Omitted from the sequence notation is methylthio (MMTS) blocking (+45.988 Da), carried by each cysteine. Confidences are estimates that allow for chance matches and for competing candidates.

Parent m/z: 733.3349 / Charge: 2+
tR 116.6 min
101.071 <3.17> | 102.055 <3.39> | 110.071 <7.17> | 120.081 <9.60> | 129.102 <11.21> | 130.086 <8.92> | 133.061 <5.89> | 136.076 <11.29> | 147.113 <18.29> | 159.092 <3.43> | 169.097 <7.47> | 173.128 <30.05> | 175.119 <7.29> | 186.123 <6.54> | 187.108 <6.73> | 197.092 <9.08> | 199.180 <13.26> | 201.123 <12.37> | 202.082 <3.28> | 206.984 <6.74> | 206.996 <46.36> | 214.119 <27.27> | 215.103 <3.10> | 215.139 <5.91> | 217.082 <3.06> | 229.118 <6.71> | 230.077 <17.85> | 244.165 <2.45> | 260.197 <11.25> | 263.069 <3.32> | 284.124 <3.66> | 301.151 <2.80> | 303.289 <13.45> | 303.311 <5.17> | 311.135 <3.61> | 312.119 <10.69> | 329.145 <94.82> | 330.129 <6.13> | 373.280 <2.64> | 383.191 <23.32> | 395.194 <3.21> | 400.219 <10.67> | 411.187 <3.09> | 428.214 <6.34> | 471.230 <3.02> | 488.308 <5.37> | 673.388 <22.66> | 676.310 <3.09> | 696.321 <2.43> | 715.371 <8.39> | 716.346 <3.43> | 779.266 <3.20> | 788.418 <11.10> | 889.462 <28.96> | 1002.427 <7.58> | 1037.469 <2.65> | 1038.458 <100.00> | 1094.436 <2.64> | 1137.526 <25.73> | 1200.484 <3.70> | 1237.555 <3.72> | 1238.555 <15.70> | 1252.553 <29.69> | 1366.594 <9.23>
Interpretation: VNDVCTN(+0.98)GQDLIK, probability 99%
Elemental formula: C59H100N16O23S2; Precursor error: -2.5 ppm; Protein match: Spectrin alpha chain, non-erythrocytic 1 (Sptan1, P16546); Residues: 1926-1938; Taxon: Mus musculus; Neutral mass: 1464.655 Da; Order not shown by the fragments: G8-Q9
Peak labels:
101.071 <3.17> <immonium Q> | 102.055 <3.39> <unassigned> | 110.071 <7.17> <unassigned> | 120.081 <9.60> <unassigned> | 129.102 <11.21> <y1-H2O+> | 130.086 <8.92> <y1-NH3+> | 133.061 <5.89> <unassigned> | 136.076 <11.29> <unassigned> | 147.113 <18.29> <y1+> | 159.092 <3.43> <unassigned> | 169.097 <7.47> <unassigned> | 173.128 <30.05> <unassigned> | 175.119 <7.29> <unassigned> | 186.123 <6.54> <a2+> | 187.108 <6.73> <int DV-CO> | 197.092 <9.08> <b2-NH3+> | 199.180 <13.26> <unassigned> | 201.123 <12.37> <int DL-CO> | 202.082 <3.28> <int ND-CO> | 206.984 <6.74> <unassigned> | 206.996 <46.36> <unassigned> | 214.119 <27.27> <b2+> | 215.103 <3.10> <int DV> | 215.139 <5.91> <unassigned> | 217.082 <3.06> <int TN(+0.98)> | 229.118 <6.71> <int DL> | 230.077 <17.85> <int ND> | 244.165 <2.45> <unassigned> | 260.197 <11.25> <y2+> | 263.069 <3.32> <unassigned> | 284.124 <3.66> <unassigned> | 301.151 <2.80> <a3+> | 303.289 <13.45> <unassigned> | 303.311 <5.17> <unassigned> | 311.135 <3.61> <b3-H2O+> | 312.119 <10.69> <b3-NH3+> | 329.145 <94.82> <b3+> | 330.129 <6.13> <unassigned> | 373.280 <2.64> <y3+> | 383.191 <23.32> <unassigned> | 395.194 <3.21> <unassigned> | 400.219 <10.67> <a4+> | 411.187 <3.09> <b4-NH3+> | 428.214 <6.34> <b4+> | 471.230 <3.02> <unassigned> | 488.308 <5.37> <y4+> | 673.388 <22.66> <y6+> | 676.310 <3.09> <unassigned> | 696.321 <2.43> <unassigned> | 715.371 <8.39> <unassigned> | 716.346 <3.43> <unassigned> | 779.266 <3.20> <unassigned> | 788.418 <11.10> <y7+> | 889.462 <28.96> <y8+> | 1002.427 <7.58> <unassigned> | 1037.469 <2.65> <unassigned> | 1038.458 <100.00> <y9+> | 1094.436 <2.64> <unassigned> | 1137.526 <25.73> <y10+> | 1200.484 <3.70> <unassigned> | 1237.555 <3.72> <unassigned> | 1238.555 <15.70> <unassigned> | 1252.553 <29.69> <y11+> | 1366.594 <9.23> <y12+>

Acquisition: Organism of origin: Mus musculus. The sample: strain: TSGFP trophoblast stem cell line; material: trophoblast stem cells; genotype: Tbl1x-3xFlag overexpression; treatment: PD0325901; dose: 3 µM; extract: anti-FLAG co-immunoprecipitation of nuclear extract, on-bead digest; method: Q Exactive HF. Protease for the digest: trypsin. The data were collected using HCD fragmentation.